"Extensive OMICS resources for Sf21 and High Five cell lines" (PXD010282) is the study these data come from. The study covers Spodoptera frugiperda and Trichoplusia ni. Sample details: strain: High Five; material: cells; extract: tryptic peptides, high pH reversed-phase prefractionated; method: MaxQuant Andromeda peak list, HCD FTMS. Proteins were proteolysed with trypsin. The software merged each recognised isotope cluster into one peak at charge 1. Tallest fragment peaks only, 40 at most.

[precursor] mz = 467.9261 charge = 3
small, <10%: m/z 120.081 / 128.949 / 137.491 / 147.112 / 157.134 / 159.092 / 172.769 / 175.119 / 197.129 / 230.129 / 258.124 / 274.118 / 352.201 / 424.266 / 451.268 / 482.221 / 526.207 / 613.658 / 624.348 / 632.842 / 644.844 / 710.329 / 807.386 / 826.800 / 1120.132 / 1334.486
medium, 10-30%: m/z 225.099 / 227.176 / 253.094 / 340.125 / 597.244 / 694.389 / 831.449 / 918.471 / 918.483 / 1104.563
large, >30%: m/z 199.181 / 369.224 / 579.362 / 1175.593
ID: LLAWSHDPLPPR - 99%
Molecular formula: C66H100N18O16 | Calculated monoisotopic mass: 1400.7565 Da | Share of listed intensity explained: 82% | Bonds covered: 9 of 11 | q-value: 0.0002 | Neutral mass: 1400.756 Da | Order not shown by the fragments: P8-L9
Peak labels: 159.092 -> imm W | 175.119 -> y1 | 199.181 -> a2 | 225.099 -> int SH | 227.176 -> b2 | 230.129 -> int AW-CO | 253.094 -> int HD | 258.124 -> int AW | 274.118 -> int WS | 340.125 -> int SHD | 352.201 -> y3-NH3 | 369.224 -> y3 | 526.207 -> int WSHD | 579.362 -> y5 | 644.844 -> y11++ | 694.389 -> y6 | 831.449 -> y7 | 918.483 -> y8 | 1104.563 -> y9 | 1175.593 -> y10